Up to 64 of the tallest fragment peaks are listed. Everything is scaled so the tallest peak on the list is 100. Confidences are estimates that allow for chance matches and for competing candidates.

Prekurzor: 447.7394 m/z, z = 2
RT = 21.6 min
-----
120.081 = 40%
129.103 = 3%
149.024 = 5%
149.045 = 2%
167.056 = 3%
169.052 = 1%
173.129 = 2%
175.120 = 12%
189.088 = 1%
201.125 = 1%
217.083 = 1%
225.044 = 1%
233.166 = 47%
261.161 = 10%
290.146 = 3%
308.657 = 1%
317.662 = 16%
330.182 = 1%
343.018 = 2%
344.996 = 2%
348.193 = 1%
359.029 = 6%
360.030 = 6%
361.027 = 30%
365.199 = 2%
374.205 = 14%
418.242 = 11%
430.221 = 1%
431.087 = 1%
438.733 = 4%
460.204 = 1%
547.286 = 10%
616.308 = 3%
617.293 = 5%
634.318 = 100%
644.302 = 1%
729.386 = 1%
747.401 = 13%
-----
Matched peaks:
| m/z | ion |
|---|---|
| 175.120 | y1+ |
| 290.146 | y2+ |
| 418.242 | y3+ |
| 547.286 | y4+ |
| 634.318 | y5+ |
| 317.662 | y5++ |
| 747.401 | y6+ |
| 374.205 | y6++ |
| 261.161 | b2+ |
| 348.193 | b3+ |
| 616.308 | y5-H2O+ |
| 617.293 | y5-NH3+ |
| 308.657 | y5-H2O++ |
| 729.386 | y6-H2O+ |
| 365.199 | y6-H2O++ |
| 330.182 | b3-H2O+ |
| 233.166 | a2+ |
| 438.733 | precursor-H2O++ |
| 173.129 | internal-LS-CO |
| 189.088 | internal-SE-CO |
| 201.125 | internal-LS |
| 217.083 | internal-SE |
| 460.204 | internal-SEKD |
| 120.081 | Imm-F |
Possible identities: {"FLSEKDR": 0.99}
Modified residues: none | Chemical formula: C39H63N11O13 | Theoretical neutral mass: 893.4607 Da | Mass error: +4.0 ppm | Intensity explained: 82% | Bond coverage: 6 of 6 | Taxon: Homo sapiens | Precursor neutral mass: 893.464 Da

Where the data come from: Sample species: Homo sapiens. The enzyme used for digestion was trypsin. Frag. method: HCD.